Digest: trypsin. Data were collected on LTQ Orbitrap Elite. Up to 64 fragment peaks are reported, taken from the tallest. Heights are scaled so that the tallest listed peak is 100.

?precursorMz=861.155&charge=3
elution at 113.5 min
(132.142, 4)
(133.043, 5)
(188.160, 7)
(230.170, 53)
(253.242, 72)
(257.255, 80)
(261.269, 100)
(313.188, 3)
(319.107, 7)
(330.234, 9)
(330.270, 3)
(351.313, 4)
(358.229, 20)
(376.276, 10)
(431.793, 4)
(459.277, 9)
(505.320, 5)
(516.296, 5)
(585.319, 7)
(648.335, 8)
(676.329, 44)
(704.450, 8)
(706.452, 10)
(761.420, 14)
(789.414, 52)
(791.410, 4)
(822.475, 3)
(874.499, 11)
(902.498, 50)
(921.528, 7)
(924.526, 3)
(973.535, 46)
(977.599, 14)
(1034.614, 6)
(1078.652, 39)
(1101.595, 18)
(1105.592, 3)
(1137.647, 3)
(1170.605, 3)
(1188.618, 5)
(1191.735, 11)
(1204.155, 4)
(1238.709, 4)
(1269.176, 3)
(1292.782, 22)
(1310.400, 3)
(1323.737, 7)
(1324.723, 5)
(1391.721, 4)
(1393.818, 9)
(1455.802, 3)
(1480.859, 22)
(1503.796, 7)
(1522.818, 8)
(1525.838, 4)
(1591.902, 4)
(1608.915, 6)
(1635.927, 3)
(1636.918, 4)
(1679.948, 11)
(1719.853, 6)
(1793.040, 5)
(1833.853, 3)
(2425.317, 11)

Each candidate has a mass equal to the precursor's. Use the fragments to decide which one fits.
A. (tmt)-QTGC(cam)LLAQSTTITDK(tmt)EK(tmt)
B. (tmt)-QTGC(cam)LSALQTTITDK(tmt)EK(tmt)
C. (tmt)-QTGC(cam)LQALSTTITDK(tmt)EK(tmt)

(tmt)-QTGC(cam)LLAQSTTITDK(tmt)EK(tmt), listed as A. Matched b and y ion counts: 22 for A, 17 for B and 19 for C.

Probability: 99%
Interpreted peaks:
| m/z | ion |
|---|---|
| 376.276 | y(1) |
| 505.320 | y(2) |
| 431.793 | y(3)²⁺ |
| 977.599 | y(4) |
| 1078.652 | y(5) |
| 1191.735 | y(6) |
| 1292.782 | y(7) |
| 1393.818 | y(8) |
| 1480.859 | y(9) |
| 1608.915 | y(10) |
| 1679.948 | y(11) |
| 1793.040 | y(12) |
| 358.229 | b(1) |
| 459.277 | b(2) |
| 516.296 | b(3) |
| 676.329 | b(4) |
| 789.414 | b(5) |
| 902.498 | b(6) |
| 973.535 | b(7) |
| 1101.595 | b(8) |
| 1188.618 | b(9) |
| 1503.796 | b(12) |
| 1591.902 | y(10)-NH3 |
| 1170.605 | b(9)-H2O |
| 330.234 | a(1) |
| 648.335 | a(4) |
| 761.420 | a(5) |
| 874.499 | a(6) |
| 313.188 | internal LAQ |
| 319.107 | internal TGC(cam) |
| 133.043 | Imm-C(cam) |
| 230.170 | cleaved tag |